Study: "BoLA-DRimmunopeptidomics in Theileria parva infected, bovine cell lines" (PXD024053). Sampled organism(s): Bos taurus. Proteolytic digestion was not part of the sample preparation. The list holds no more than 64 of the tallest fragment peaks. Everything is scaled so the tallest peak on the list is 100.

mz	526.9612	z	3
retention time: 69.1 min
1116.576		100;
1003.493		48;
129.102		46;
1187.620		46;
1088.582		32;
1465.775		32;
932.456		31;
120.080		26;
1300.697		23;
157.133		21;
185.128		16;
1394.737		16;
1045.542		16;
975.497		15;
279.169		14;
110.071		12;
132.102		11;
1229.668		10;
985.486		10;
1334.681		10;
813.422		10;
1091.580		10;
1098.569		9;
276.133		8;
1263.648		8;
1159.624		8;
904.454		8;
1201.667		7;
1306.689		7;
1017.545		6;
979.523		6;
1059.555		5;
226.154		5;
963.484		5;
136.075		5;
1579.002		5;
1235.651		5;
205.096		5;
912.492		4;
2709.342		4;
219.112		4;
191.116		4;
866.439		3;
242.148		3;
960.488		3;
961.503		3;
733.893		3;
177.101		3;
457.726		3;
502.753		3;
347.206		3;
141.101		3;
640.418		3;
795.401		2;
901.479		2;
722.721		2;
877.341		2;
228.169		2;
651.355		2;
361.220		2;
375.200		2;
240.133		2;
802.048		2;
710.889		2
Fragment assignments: 132.102 (y(1) +L), 279.169 (y(2) +F), 963.484 (y(8)), 1091.580 (y(9) +K), 1394.737 (y(12) +GFV), 1465.775 (y(13) +A), 185.128 (b(2) +IA), 242.148 (b(3) +G), 979.523 (b(9)), 1116.576 (b(10) +H), 1229.668 (b(11) +I), 1300.697 (b(12) +A), 961.503 (b(9)-H2O), 1098.569 (b(10)-H2O), 157.133 (a(2)), 1088.582 (a(10)), 1201.667 (a(11)), 177.101 (int. GF-CO), 191.116 (int. AF-CO), 205.096 (int. GF), 219.112 (int. AF), 228.169 (int. VK), 276.133 (int. AGF), 375.200 (int. AGFV), 110.071 (Imm-H), 120.080 (Imm-F)
Proposed sequence: IAGFVKEFSHIAFL (prob. 99%)
Modifications: none
Molecular formula: C78H115N17O18
Matched intensity: 53%
Bonds covered: 10 of 13
Precursor neutral mass: 1577.862 Da
Residues whose order the peaks leave open: F4-V5, E7-S9